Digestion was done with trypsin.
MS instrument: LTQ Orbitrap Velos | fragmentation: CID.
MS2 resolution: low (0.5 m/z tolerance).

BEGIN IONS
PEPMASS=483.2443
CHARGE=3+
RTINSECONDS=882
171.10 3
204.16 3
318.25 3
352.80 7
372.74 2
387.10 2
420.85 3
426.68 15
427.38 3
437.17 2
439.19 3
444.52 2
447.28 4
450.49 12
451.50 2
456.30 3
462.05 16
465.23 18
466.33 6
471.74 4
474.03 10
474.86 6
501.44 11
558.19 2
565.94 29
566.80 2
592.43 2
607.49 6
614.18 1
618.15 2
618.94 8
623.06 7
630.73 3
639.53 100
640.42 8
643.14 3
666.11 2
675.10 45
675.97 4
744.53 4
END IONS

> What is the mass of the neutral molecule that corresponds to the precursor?
Multiplying (m/z − 1.00728) by 3 gives a neutral mass of 1446.711 Da.

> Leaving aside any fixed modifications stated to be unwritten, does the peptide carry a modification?
Yes, as follows: oxidation on M3.

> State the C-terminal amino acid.
K (lysine).

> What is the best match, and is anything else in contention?
VAM[Oxidation]ETRPSNIEGK (99%)

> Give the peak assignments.
| m/z | ion |
|---|---|
| 639.53 | y11²⁺ |
| 675.10 | y12²⁺ |
| 565.94 | y10²⁺ |
| 426.68 | y11³⁺ |
| 450.49 | y12³⁺ |
| 501.44 | y9²⁺ |
| 623.06 | b11²⁺ |
| 352.80 | b6²⁺ |
| 447.28 | b4 |
| 744.53 | y7 |
| 171.10 | b2 |
| 204.16 | y2 |
| 318.25 | b3 |

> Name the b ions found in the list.
b2, b3, b4, b6 and b11.

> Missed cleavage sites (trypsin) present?
No missed sites.

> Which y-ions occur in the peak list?
y2, y7, y9, y10, y11 and y12.

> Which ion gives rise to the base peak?
Peak m/z 639.53 -> y11²⁺: the last 11 residues (METRPSNIEGK), charge 2+.